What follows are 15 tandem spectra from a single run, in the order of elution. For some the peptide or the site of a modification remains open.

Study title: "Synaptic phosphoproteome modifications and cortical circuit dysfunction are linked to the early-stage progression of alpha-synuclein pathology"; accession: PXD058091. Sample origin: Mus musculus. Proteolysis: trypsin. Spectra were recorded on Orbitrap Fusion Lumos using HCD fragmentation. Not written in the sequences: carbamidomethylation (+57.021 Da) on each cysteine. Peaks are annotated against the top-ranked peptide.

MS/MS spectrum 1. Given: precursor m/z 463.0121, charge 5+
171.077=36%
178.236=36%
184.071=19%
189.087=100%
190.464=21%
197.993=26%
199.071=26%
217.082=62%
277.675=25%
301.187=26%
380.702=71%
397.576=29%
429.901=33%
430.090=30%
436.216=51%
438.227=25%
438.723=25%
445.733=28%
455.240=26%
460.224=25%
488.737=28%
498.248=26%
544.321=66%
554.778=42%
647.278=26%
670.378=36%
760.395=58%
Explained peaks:
301.187	y3 +PGK
544.321	y5 +SR
760.395	y7 +SE
380.702	y7 2+
488.737	y9 2+ +SE
217.082	b2 +SE
436.216	y8-H2O 2+
199.071	b2-H2O
554.778	b11-H3PO4 2+
189.087	a2
Interpretation: SESHRKS(ph)LGSGESESESRPGK, 0.35; else SESHRKSLGS(ph)GESESESRPGK, 0.30; else SES(ph)HRKSLGSGESESESRPGK, 0.15; else S(ph)ESHRKSLGSGESESESRPGK, 0.10
The doubt is over which residue is modified.
Species: Mus musculus

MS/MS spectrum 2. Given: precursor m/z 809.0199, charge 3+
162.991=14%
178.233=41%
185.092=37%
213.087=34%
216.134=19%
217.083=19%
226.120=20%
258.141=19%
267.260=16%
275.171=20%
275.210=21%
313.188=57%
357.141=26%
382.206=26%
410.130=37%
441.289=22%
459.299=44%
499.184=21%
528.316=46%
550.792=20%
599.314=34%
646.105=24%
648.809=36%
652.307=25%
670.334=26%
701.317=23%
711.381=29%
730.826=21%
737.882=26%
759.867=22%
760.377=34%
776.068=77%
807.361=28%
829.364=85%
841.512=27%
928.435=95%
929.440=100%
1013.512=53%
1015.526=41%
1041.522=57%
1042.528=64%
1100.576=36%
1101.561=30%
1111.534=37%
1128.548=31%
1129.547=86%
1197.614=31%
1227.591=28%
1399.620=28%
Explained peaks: no ion series assigned
Interpretation: no confident match

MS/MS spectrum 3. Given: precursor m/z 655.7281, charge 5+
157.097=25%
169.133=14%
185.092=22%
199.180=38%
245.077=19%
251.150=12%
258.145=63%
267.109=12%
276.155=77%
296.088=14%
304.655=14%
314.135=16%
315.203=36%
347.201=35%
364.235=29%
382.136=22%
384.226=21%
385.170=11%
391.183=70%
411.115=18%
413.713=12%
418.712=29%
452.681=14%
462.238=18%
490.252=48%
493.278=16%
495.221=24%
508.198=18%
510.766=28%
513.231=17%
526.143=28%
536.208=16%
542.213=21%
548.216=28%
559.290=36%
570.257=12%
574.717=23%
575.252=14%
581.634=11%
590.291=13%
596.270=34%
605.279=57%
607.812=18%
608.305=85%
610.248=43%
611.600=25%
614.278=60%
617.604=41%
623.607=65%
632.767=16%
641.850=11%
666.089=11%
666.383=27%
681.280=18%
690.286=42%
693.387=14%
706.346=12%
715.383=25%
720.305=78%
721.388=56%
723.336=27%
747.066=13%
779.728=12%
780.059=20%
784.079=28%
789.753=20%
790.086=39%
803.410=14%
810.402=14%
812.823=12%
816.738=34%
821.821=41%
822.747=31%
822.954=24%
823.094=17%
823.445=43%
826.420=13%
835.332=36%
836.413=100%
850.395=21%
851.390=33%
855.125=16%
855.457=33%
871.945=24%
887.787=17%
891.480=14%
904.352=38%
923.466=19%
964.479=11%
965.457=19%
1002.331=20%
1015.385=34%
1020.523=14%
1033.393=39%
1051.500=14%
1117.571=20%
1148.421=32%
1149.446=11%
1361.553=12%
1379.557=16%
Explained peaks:
315.203	y3 +PAK
715.383	y12 2+
871.945	y15 2+ +PTD
581.634	y15 3+
779.728	y20 3+
887.787	y23 3+ +PVQ
185.092	b2 +SP
314.135	b3 +E
385.170	b4 +A
513.231	b5 +Q
614.278	b6 +T
810.402	b8 +PV
384.226	y4-H3PO4
822.954	y15-H3PO4 2+
891.480	y16-H3PO4 2+
495.221	b5-H2O
596.270	b6-H2O
157.097	a2
780.059	y20 3+ M+1
Interpretation: SPEAQTPVQEEAKHPTDIRPPEQVKS(ph)PAK, 0.90
Calculated monoisotopic mass: 3273.6031 Da; Backbone bonds with an ion: 10 of 28; Species: Mus musculus

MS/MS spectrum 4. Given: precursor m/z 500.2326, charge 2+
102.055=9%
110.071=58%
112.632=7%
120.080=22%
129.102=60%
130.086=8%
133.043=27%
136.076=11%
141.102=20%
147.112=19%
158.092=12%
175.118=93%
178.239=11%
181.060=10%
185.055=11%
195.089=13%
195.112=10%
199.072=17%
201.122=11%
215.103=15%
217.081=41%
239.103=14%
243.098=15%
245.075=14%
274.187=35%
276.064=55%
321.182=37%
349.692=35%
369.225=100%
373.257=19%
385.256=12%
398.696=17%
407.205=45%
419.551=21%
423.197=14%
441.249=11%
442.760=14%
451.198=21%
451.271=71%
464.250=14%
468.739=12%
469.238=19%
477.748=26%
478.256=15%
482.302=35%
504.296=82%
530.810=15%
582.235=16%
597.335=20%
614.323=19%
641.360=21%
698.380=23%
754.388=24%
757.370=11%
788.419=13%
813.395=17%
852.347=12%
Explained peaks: no ion series assigned
Interpretation: unassigned

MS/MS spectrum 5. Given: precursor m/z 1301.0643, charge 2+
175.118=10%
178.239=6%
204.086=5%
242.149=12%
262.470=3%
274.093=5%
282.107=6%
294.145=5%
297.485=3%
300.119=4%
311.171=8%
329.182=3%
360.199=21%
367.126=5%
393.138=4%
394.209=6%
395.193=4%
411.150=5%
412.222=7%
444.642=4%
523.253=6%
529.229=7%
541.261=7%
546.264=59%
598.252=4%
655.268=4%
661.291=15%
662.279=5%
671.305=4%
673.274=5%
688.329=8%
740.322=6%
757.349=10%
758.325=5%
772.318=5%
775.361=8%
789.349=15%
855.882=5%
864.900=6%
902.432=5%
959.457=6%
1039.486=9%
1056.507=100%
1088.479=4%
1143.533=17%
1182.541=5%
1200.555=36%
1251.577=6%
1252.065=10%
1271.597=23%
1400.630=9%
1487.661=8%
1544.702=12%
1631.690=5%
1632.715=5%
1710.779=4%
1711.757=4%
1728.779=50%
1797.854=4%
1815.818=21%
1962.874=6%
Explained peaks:
175.118	y1 +R
360.199	y3 +GQ
546.264	y5 +GE
242.149	b2 +LQ
329.182	b3 +S
1182.541	y12-NH3
1710.779	y18-NH3
855.882	y18-NH3 2+
311.171	b3-H2O
412.222	b4-H3PO4
541.261	b5-H3PO4
688.329	b6-H3PO4
775.361	b7-H3PO4
1251.577	p-H3PO4 2+
529.229	internal PSGSEA
Interpretation: LQST(ph)EFSPSGSEAGSPGLQNGEGQR via the M+1 peak, 0.90
Calculated monoisotopic mass: 2599.1188 Da; Backbone bonds with an ion: 5 of 24

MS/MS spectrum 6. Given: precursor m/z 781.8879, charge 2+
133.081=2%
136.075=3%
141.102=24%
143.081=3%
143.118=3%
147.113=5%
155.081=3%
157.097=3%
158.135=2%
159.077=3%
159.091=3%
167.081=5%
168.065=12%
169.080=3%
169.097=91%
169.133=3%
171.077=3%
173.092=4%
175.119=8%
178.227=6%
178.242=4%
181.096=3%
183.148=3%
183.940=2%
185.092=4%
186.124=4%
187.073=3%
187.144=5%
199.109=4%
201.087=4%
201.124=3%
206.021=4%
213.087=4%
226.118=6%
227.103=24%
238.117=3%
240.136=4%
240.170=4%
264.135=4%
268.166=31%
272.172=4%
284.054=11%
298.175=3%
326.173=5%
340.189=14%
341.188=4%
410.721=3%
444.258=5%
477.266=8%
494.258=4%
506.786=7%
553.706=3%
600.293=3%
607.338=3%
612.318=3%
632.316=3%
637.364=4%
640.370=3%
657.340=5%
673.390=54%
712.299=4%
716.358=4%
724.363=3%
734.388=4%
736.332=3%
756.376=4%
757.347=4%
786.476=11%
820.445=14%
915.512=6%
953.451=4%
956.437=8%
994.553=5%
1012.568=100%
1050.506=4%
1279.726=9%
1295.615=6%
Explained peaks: no ion series assigned
Interpretation: unknown

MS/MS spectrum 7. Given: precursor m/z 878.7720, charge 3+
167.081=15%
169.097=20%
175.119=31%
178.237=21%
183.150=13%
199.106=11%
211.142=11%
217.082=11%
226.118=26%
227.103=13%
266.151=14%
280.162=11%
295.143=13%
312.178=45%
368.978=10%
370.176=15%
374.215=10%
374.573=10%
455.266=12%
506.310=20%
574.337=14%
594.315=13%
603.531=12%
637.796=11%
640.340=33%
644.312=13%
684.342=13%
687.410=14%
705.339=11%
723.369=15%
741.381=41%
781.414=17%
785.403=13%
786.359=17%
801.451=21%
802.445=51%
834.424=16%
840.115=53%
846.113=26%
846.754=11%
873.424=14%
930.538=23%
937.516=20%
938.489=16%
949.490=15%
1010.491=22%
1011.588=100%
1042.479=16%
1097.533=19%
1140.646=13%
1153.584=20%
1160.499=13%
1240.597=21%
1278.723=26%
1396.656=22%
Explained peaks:
175.119	y1 +R
374.215	y3 +AQ
802.445	y7
930.538	y8 +K
640.340	b6
741.381	b7 +T
937.516	b9 +PV
1153.584	b11 +SE
785.403	y7-NH3
723.369	b7-H2O
1396.656	b14-H3PO4
846.113	p-H3PO4 3+
Interpretation: RISPADTPVSESSS(ph)PLKSEVLAQR, 0.55; else RISPADTPVSESS(ph)SPLKSEVLAQR, 0.20; else RISPADTPVSES(ph)SSPLKSEVLAQR, 0.10
The doubt is over which residue is modified.
Species: Mus musculus

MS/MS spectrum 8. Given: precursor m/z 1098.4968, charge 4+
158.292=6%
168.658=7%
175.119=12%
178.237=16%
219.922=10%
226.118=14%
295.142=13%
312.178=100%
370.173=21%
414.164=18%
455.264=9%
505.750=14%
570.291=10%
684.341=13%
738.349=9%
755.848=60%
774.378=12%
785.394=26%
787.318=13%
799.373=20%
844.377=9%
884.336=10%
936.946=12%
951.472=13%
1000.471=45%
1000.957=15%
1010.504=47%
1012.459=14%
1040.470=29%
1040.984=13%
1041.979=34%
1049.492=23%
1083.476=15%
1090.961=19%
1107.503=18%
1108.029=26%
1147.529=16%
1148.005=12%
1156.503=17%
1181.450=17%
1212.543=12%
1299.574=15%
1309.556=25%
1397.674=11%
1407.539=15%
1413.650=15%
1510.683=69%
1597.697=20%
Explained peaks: no ion series assigned
Interpretation: no peptide assigned

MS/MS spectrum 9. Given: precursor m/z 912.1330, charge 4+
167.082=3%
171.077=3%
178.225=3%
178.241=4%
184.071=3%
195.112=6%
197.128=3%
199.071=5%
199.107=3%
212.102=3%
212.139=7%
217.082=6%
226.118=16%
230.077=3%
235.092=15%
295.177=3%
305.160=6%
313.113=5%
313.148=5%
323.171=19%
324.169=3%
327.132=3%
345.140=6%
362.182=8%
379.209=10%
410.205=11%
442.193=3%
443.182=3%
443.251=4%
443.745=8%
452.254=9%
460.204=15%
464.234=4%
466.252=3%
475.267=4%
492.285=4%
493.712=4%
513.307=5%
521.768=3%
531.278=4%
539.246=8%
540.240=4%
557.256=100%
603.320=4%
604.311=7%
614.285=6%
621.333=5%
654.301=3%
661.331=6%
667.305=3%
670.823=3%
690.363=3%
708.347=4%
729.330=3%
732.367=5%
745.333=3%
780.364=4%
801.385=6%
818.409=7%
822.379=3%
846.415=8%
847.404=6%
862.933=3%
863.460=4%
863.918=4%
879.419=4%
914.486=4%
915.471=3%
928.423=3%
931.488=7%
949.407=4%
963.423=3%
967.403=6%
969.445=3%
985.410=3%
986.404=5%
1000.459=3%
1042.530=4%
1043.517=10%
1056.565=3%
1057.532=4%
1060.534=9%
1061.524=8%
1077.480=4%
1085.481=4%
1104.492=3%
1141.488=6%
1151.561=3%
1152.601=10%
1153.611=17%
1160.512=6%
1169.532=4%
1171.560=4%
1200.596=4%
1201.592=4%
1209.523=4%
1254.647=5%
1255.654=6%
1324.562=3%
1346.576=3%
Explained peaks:
235.092	y2 +SE
460.204	y4 +PQ
557.256	y5 +P
379.209	b3 +QLH
492.285	b4 +I
621.333	b5 +E
967.403	b17 2+
217.082	y2-H2O
345.140	y3-H2O
442.193	y4-H2O
443.182	y4-NH3
539.246	y5-H2O
667.305	y6-H2O
362.182	b3-NH3
475.267	b4-NH3
603.320	b5-H2O
604.311	b5-NH3
661.331	b6-NH3
732.367	b7-NH3
818.409	b8-H3PO4
931.488	b9-H3PO4
466.252	b9-H3PO4 2+
1060.534	b10-H3PO4
1141.488	b10-NH3
670.823	b12-H2O 2+
195.112	internal PP
226.118	internal QP
230.077	internal ND
313.148	internal PQS
323.171	internal QPP
410.205	internal PPQS
443.251	internal LELS
Interpretation: QLHIEGAS(ph)LELSDDDTESKTS(ph)DVNDTQPPQSE, 0.20; else QLHIEGAS(ph)LELS(ph)DDDTESKTSDVNDTQPPQSE, 0.20; else QLHIEGAS(ph)LELSDDDTES(ph)KTSDVNDTQPPQSE, 0.20; else QLHIEGAS(ph)LELSDDDTESKT(ph)SDVNDTQPPQSE, 0.10; else anything else, 0.30
The doubt is over which residue is modified.

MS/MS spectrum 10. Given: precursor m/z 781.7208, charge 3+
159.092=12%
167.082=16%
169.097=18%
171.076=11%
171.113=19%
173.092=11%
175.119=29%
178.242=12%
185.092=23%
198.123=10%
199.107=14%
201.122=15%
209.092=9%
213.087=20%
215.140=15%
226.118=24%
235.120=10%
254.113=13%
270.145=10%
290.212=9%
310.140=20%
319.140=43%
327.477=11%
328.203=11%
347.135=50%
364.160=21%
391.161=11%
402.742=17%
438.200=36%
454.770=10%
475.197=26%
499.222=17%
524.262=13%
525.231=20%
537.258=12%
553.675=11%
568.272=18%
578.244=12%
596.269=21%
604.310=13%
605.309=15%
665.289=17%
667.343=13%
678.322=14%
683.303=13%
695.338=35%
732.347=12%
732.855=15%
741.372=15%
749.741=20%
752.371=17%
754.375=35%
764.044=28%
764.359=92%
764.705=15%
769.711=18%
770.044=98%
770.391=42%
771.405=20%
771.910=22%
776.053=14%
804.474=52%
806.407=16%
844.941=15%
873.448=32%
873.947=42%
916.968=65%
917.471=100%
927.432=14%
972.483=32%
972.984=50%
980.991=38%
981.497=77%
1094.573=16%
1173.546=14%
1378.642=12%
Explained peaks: no ion series assigned
Interpretation: none found

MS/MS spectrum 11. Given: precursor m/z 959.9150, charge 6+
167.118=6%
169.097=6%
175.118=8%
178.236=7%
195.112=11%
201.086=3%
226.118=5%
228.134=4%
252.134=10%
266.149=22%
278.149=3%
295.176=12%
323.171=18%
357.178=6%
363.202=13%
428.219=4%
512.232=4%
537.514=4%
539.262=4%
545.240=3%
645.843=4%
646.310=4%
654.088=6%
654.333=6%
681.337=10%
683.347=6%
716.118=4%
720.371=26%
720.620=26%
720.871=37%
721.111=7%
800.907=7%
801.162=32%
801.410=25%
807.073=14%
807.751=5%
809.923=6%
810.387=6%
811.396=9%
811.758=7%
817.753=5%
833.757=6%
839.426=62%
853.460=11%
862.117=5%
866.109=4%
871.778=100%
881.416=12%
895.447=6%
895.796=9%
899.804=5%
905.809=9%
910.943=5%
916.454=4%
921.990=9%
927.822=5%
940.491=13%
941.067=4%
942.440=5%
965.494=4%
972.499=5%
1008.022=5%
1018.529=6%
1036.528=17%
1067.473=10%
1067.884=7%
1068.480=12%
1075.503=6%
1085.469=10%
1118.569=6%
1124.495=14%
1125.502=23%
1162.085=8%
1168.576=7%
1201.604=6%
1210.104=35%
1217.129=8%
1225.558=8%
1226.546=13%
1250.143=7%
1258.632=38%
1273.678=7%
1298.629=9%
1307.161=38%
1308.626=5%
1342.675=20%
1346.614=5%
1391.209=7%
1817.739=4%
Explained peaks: no ion series assigned
Interpretation: no confident match

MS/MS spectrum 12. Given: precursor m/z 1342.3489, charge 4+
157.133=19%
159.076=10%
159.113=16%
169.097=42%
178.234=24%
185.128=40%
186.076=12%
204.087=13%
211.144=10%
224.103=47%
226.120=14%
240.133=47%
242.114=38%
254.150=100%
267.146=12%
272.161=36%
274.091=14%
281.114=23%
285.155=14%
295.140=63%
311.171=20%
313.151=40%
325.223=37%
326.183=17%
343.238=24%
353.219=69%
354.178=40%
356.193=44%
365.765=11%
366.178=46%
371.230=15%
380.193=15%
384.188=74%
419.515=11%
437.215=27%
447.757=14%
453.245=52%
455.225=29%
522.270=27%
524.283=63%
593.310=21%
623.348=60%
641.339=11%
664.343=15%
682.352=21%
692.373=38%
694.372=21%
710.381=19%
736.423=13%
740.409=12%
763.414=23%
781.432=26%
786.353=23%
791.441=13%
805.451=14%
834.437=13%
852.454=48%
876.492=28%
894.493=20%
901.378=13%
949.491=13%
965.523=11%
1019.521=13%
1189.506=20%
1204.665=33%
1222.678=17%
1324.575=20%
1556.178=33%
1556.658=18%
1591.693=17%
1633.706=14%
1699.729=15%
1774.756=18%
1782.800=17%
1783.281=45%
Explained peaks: no ion series assigned
Interpretation: no peptide assigned

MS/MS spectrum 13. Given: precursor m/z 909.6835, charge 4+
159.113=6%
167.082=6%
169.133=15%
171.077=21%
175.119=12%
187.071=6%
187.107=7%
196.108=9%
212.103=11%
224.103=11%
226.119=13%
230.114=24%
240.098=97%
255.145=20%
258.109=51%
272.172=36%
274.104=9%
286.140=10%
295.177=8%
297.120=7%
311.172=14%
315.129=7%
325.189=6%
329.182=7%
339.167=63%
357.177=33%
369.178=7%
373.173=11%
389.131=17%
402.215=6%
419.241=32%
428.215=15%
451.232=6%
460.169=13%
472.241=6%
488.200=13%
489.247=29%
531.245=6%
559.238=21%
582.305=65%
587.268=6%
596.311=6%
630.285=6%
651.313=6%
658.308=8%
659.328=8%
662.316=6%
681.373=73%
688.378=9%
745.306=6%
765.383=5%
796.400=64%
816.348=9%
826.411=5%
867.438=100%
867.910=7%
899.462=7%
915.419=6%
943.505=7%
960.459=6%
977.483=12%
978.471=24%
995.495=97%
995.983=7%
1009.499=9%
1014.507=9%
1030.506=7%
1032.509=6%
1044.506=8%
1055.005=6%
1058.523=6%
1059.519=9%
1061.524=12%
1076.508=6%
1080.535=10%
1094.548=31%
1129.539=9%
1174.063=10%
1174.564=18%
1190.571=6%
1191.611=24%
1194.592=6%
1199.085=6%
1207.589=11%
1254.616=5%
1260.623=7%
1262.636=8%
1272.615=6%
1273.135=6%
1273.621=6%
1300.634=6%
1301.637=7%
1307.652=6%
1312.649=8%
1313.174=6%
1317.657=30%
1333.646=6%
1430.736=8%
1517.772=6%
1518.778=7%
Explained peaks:
175.119	y1 +R
272.172	y2 +P
419.241	y3 +F
582.305	y4 +Y
681.373	y5 +V
796.400	y6 +D
867.438	y7 +A
995.495	y8 +Q
1191.611	y10 +PV
596.311	y10 2+
171.077	b2 +(ac)-AG
258.109	b3 +S
357.177	b4 +V
428.215	b5 +A
745.306	b8 +DSD
255.145	y2-NH3
402.215	y3-NH3
977.483	y8-H2O
978.471	y8-NH3
489.247	y8-H2O 2+
1317.657	y12-H3PO4
659.328	y12-H3PO4 2+
1430.736	y13-H3PO4
1517.772	y14-H3PO4
1262.636	y23-H3PO4 2+
240.098	b3-H2O
339.167	b4-H2O
1174.063	b24-H3PO4 2+
230.114	a3
329.182	a4
159.113	internal SV-CO
187.071	internal AD
187.107	internal SV
274.104	internal ADS
286.140	internal VAD
315.129	internal QAD
325.189	internal PVQ
373.173	internal SVAD
389.131	internal ADSD
472.241	internal KLDD
1174.564	b24-H3PO4 2+ M+1
1518.778	y14-H3PO4 M+1
Interpretation: (ac)-AGSVADSDAVVKLDDGHLNNSLGS(ph)PVQADVYFPR, 0.95
Calculated monoisotopic mass: 3634.6941 Da; Backbone bonds with an ion: 14 of 33; Species: Mus musculus

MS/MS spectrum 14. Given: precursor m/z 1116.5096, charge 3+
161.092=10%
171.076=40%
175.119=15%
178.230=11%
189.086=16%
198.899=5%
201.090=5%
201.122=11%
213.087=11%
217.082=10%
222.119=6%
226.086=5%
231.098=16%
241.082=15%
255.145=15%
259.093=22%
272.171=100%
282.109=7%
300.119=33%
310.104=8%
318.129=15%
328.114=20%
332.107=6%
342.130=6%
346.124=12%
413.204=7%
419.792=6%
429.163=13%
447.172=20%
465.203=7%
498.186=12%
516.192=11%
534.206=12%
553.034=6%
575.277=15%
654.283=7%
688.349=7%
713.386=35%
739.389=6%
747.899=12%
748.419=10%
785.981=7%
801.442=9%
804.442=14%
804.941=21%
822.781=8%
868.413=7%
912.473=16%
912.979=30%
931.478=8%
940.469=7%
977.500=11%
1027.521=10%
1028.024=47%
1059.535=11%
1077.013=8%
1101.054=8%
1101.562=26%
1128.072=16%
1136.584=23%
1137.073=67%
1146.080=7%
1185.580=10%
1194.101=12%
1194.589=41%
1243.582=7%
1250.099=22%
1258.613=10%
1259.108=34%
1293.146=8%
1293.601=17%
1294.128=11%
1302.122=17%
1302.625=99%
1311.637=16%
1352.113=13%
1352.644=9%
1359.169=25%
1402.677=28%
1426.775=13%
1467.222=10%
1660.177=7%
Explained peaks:
175.119	y1 +R
272.171	y2 +P
575.277	y5 +SSE
801.442	y7 +LL
1059.535	y9 +EE
713.386	y12 2+ +PIR
189.086	b2 +ST
318.129	b3 +E
447.172	b4 +E
534.206	b5 +S
255.145	y2-NH3
912.473	y8-H2O
747.899	y13-H3PO4 2+
804.442	y14-H3PO4 2+
1027.521	y18-H3PO4 2+
1101.054	y19-H3PO4 2+
1136.584	y20-H3PO4 2+
1194.101	y21-H3PO4 2+
1258.613	y22-H3PO4 2+
1302.122	y23-H3PO4 2+
171.076	b2-H2O
300.119	b3-H2O
429.163	b4-H2O
516.192	b5-H2O
161.092	a2
328.114	internal EES-H2O
332.107	internal SED
346.124	internal EES
804.941	y14-H3PO4 2+ M+1
Interpretation: STEESLSEDAFTESELS(ph)PIREELLSSEPR, 0.99
Calculated monoisotopic mass: 3346.4977 Da; Backbone bonds with an ion: 10 of 28; Species: Mus musculus

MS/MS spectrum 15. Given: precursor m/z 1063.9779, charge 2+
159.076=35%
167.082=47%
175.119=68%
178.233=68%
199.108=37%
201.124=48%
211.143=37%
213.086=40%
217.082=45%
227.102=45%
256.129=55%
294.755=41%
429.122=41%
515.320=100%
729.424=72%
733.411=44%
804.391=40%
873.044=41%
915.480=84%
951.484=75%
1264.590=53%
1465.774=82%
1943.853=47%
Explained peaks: no ion series assigned
Interpretation: unassigned